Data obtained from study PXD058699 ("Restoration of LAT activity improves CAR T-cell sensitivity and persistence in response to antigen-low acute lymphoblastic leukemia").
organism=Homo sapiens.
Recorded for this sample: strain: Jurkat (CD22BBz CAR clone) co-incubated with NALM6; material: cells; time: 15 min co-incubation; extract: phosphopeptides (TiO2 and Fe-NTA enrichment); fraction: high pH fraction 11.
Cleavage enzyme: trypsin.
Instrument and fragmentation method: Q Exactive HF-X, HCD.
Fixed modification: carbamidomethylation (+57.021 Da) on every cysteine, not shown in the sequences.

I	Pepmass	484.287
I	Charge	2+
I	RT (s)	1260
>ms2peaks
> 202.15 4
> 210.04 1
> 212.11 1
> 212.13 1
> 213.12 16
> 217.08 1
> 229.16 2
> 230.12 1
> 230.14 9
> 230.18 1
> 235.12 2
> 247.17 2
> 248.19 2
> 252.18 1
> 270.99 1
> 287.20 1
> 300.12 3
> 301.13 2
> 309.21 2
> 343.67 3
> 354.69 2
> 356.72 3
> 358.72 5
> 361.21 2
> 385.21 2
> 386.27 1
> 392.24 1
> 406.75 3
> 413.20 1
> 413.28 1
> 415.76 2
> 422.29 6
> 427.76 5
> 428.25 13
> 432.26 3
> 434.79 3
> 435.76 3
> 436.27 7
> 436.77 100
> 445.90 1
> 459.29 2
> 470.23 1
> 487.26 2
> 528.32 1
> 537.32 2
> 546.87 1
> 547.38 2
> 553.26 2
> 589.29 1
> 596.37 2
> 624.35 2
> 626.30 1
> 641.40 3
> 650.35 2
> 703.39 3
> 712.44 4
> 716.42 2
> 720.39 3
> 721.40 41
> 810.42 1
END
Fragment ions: b2-H2O 229.16 | b2-NH3 230.14 | b2 247.17 | y2 252.18 | internal PSD 300.12 | y3 309.21 | y7++ 361.21 | internal PSDL 413.20 | y4 422.29 | internal PSDLG 470.23 | y5 537.32 | y6 624.35 | y7-H2O 703.39 | y7 721.40
Peptide: NK(+4)PSDLGTK(+4)
Probability: 99%
Competing matches: none in contention
Chemical formula: C40H62[2H]8N12O15; Calculated monoisotopic mass: 966.5586 Da; Explained intensity: 26%; Protein: Stress-induced-phosphoprotein 1 (STIP1, P31948); Location: 161-169; Species: Homo sapiens